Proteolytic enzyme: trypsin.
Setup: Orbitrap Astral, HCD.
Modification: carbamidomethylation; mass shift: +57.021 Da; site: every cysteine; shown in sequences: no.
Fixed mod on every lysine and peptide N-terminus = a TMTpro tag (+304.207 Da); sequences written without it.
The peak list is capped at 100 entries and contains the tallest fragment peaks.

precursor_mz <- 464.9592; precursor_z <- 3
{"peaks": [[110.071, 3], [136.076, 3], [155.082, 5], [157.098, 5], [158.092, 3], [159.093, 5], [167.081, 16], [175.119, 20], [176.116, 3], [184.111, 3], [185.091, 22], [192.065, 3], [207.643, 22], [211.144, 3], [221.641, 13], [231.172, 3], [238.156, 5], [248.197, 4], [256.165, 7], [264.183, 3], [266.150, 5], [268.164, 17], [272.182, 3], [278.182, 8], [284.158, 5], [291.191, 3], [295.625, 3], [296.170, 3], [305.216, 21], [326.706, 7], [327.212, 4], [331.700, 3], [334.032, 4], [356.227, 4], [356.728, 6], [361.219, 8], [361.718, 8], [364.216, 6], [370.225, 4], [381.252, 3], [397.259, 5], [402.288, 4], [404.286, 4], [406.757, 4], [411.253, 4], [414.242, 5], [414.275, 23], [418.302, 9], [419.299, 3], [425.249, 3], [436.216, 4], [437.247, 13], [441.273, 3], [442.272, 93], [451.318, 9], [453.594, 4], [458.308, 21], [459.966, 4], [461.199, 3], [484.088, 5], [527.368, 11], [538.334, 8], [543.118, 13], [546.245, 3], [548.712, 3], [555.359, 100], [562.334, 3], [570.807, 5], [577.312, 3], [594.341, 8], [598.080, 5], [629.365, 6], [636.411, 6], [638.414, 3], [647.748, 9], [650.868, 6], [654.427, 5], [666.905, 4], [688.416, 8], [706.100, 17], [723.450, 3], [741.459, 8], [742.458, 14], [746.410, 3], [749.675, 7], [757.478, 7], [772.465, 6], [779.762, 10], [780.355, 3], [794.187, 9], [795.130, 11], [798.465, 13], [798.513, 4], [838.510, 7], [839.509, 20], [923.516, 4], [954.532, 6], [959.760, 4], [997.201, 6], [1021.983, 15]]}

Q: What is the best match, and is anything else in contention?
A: HLPSVPGLLR (0.99)

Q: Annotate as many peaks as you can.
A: 110.071 -> imm. H, 158.092 -> y1-NH3, 175.119 -> y1, 221.641 -> b1^2, 266.150 -> internal PSV-H2O, 268.164 -> internal PGL, 278.182 -> b2^2, 284.158 -> internal PSV, 305.216 -> intact tag, 326.706 -> b3^2, 361.219 -> b4-H2O^2, 370.225 -> b4^2, 381.252 -> internal PGLL, 411.253 -> y8-NH3^2, 414.275 -> a1, 442.272 -> b1, 458.308 -> y4, 527.368 -> a2, 538.334 -> y5-NH3, 555.359 -> b2, 654.427 -> y6, 723.450 -> y7-H2O, 741.459 -> y7, 838.510 -> b5

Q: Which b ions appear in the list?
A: b1, b2, b3, b4 and b5.

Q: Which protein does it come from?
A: Amine oxidase [flavin-containing] B (MAOB, P27338), residues 485 to 494.

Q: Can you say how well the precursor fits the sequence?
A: That is an error of -1.1 ppm, since the calculated m/z is 464.9597.

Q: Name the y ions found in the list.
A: y1, y4, y6 and y7.